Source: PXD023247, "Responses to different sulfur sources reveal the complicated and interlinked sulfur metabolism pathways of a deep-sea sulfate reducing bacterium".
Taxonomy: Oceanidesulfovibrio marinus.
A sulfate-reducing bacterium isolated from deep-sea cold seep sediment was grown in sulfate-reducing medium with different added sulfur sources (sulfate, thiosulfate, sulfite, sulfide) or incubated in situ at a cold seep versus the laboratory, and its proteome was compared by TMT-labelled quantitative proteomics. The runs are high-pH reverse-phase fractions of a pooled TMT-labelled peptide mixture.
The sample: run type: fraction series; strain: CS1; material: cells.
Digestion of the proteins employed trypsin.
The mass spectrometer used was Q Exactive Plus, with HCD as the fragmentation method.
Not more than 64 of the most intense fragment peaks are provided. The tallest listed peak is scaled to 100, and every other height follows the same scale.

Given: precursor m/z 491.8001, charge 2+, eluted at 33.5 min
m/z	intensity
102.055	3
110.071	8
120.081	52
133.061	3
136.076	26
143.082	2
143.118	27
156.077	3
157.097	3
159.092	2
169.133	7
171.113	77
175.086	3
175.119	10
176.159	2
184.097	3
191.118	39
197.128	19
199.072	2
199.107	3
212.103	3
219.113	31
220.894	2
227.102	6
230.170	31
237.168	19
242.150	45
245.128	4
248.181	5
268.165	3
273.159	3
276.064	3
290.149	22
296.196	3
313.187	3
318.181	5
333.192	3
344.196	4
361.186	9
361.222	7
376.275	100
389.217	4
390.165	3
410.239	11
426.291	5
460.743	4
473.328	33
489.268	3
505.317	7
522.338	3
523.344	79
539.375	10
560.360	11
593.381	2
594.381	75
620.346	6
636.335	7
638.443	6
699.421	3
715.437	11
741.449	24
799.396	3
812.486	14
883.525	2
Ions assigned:
- y1 +K[TMT6plex], 376.275
- y2 +F, 523.344
- y3 +A, 594.381
- y4 +F, 741.449
- y5 +A, 812.486
- y6 +A, 883.525
- b2 +VA, 171.113
- b3 +A, 242.150
- b4 +F, 389.217
- a2, 143.118
- a4, 361.222
- internal AA, 143.082
- internal AF-CO, 191.118
- internal AF, 219.113
- internal AAF, 290.149
- internal AAFA, 361.186
- Imm-F, 120.081
- tag ion, 230.170
Candidate: VAAFAFK[TMT6plex]
Probability correct: 99%
Modifications: a TMT 6/10/11-plex tag on K7
Elemental formula: C46[13C]4H76N9[15N]O10
Calculated mass: 981.5850 Da
Mass error: +0.6 ppm
Bond coverage: 6 of 6
Protein: Elongation factor G (fusA, A0A6P1ZPD8)
Location: 299-305
Order taken from the database: none